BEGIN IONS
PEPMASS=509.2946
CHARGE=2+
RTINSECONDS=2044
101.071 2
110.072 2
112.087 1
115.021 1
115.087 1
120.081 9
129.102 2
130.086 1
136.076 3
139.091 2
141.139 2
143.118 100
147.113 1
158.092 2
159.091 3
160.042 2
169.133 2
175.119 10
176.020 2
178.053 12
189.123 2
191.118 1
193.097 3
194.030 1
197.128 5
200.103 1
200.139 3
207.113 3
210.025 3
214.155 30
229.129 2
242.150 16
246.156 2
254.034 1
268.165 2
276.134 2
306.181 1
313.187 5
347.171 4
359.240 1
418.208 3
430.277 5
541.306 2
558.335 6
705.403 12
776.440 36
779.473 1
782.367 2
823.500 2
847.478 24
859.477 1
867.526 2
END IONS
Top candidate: [Carbamidomethyl]-IAAFQALAR (confidence 85%)
PTMs: carbamidomethylation on the N-terminus
Matched intensity: 80%
Bond coverage: 8 of 8
Peak annotations: 175.119 [y1+], 246.156 [y2+], 359.240 [y3+], 430.277 [y4+], 558.335 [y5+], 705.403 [y6+], 776.440 [y7+], 847.478 [y8+], 242.150 [b2+], 313.187 [b3+], 158.092 [y1-NH3+], 229.129 [y2-NH3+], 541.306 [y5-NH3+], 143.118 [a1+], 214.155 [a2+], 200.103 [QA internal], 276.134 [FQ internal], 347.171 [AFQ internal], 418.208 [AAFQ internal], 101.071 [imm Q], 112.087 [imm R-NH3], 120.081 [imm F]

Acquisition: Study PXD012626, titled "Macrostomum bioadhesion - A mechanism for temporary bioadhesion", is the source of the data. The sample derives from Macrostomum lignano. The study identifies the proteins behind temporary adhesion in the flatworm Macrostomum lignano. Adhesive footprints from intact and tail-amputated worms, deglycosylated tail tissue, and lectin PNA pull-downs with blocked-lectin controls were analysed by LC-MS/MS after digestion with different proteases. Sample conditions: strain: DV1; material: adhesive footprints. Proteolysis was carried out with trypsin. Recorded with HCD fragmentation (instrument: Q Exactive).